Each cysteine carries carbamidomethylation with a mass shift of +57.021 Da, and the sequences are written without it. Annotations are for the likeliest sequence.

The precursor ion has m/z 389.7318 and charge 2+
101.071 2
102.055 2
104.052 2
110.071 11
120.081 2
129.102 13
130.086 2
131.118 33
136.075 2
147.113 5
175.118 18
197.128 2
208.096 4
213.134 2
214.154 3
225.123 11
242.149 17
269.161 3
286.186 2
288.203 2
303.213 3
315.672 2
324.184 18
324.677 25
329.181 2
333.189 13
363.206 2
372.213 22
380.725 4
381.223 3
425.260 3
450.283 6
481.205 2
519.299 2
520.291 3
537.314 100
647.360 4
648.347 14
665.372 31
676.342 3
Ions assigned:
mz,ion
120.08,imm F
129.10,y1-H2O
130.09,y1-NH3
147.11,y1
214.15,a3
242.15,b3
269.16,y4(2+)
286.19,y2-NH3
303.21,y2
324.18,y6-H2O(2+)
324.68,y6-NH3(2+)
329.18,b4
333.19,y6(2+)
380.73,prec-H2O(2+)
381.22,prec-NH3(2+)
450.28,y3
519.30,y4-H2O
520.29,y4-NH3
537.31,y4
647.36,y6-H2O
648.35,y6-NH3
665.37,y6
ID: IAGSFRK
Confidence: 45%
Also possible: AIGSFRK, 25%; anything else, 30%
Two adjacent residues could be the other way round.

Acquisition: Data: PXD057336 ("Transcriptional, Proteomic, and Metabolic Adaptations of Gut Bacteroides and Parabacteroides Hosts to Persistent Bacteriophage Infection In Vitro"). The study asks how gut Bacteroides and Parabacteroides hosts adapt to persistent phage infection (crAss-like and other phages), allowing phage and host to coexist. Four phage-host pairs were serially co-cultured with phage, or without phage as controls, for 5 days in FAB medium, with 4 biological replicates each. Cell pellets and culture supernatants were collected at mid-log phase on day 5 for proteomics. Proteolysis was carried out with trypsin. Acquired on Orbitrap Exploris 480 with HCD.